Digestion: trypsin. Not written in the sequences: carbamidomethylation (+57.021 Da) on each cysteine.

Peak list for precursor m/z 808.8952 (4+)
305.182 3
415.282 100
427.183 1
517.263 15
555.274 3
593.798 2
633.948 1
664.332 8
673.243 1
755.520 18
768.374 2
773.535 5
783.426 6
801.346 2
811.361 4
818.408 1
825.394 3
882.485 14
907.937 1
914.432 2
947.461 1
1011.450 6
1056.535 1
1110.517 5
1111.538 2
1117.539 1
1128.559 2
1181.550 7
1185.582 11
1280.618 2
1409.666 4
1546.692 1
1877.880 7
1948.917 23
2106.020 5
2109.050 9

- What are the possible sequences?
  TLLKPDDVMDGVASMIHEVGIEAM(ox)FPDGTK
Match probability: 0.99

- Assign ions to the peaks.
  305.182 y3, 517.263 y5, 664.332 y6, 811.361 y7, 1011.450 y9, 1181.550 y11, 1280.618 y12, 1409.666 y13, 1877.880 y17, 1948.917 y18, 1110.517 y21(2+), 783.426 b7, 882.485 b8, 1128.559 b10, 1185.582 b11, 2109.050 b20, 818.408 y8-CH4SO, 1111.538 b10-NH3, 427.183 int PDDV